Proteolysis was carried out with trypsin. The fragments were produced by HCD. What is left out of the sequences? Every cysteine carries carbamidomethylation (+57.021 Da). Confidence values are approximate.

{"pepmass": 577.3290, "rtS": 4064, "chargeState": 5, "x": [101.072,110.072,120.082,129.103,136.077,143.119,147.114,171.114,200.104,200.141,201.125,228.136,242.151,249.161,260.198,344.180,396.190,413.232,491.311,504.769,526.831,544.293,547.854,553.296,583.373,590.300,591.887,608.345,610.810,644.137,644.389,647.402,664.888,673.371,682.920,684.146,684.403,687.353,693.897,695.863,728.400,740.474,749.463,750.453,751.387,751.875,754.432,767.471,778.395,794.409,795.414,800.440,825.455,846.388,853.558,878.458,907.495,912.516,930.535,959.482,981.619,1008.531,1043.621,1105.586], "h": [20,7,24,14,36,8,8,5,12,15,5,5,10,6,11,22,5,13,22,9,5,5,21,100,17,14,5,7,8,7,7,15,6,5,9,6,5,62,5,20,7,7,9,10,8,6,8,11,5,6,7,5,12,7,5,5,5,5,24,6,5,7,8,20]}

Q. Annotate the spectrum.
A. 101.07 -> Imm-Q; 110.07 -> Imm-H; 120.08 -> Imm-F; 129.10 -> b2++; 143.12 -> int(GL-CO); 147.11 -> y1+; 171.11 -> int(GL); 200.10 -> int(AQ); 242.15 -> int(QL); 260.20 -> y2+; 491.31 -> b8++; 504.77 -> y8++; 544.29 -> y9-H2O++; 547.85 -> b9++; 553.30 -> y9++; 583.37 -> b10++; 610.81 -> y10++; 647.40 -> b11++; 673.37 -> y5+; 682.92 -> b12++; 687.35 -> y12-NH3++; 695.86 -> y12++; 740.47 -> b6+; 751.39 -> y13-NH3++; 795.41 -> y14++; 853.56 -> b7+; 981.62 -> b8+; 1008.53 -> y8+; 1105.59 -> y9+

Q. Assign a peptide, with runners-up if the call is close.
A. KKQLEILQLAQAQGLDPPTHHFELK (prob. 99%)

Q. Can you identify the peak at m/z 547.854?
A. m/z 547.854 is identified as b9++, representing the first 9 residues (KKQLEILQL), charge 2+.

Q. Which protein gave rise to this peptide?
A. Coiled-coil and C2 domain-containing protein 1B (CC2D1B, Q5T0F9), residues 661 to 685.

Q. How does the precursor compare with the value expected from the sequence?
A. By calculation the m/z is 577.3236, which means an error of +9.4 ppm.